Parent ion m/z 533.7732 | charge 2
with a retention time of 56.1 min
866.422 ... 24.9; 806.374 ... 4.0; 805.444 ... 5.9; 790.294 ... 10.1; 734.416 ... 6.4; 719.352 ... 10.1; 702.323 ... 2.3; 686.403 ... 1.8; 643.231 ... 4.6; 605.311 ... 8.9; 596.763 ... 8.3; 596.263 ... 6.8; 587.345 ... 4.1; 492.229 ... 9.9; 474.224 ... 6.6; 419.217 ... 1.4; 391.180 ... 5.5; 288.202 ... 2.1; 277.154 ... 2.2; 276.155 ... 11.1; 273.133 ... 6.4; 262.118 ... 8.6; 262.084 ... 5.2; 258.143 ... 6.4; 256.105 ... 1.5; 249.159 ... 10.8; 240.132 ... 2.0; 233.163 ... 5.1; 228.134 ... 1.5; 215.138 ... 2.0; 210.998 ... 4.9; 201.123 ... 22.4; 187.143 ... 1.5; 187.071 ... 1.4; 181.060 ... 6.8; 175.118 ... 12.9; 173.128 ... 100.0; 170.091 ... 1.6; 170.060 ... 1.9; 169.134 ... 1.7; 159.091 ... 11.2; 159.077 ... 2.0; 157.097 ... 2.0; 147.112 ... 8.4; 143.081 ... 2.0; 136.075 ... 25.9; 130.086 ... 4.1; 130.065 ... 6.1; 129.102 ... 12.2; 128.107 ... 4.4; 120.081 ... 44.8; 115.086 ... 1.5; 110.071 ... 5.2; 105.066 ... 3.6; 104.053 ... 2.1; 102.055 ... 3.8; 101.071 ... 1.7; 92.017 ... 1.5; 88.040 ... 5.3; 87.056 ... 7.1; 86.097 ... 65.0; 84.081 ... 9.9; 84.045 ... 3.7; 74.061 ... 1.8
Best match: SIFNLTDEK
Reliability: 99%
Other possibilities: nothing close
Modified residues: none
Explained intensity: 66%
Bonds covered: 7 of 8
Order not fixed by the main ion series: S1-I2
Matched peaks:
173.13	a2
86.10	imm. L/I
120.08	imm. F
866.42	y7
201.12	b2
129.10	y1-H2O
276.16	y2
719.35	y6
492.23	y4
84.08	imm. K-NH3
605.31	y5
262.12	internal FN
147.11	y1
87.06	imm. N
258.14	y2-H2O
391.18	y3
88.04	imm. D
130.09	y1-NH3
102.06	imm. E
84.05	imm. E-H2O
702.32	y6-NH3
215.14	internal LT
74.06	imm. T
228.13	internal NL
187.14	internal LT-CO

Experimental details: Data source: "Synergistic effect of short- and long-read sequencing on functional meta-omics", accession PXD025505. The study compares short-read, long-read and hybrid metagenomic assemblies for gene and protein prediction. For one human fecal sample from a healthy volunteer, metatranscriptomic and metaproteomic data were used to check the metagenome-based protein predictions. The single metaproteomic run is searched against the predicted protein databases. Conditions of this sample: organism: human gut metagenome; material: feces; clinical group: healthy; extract: protein fraction from sequential DNA/RNA/protein extraction, in-gel tryptic digest. Digestion of the proteins employed trypsin. The mass spectrometer used for acquisition was Q Exactive HF.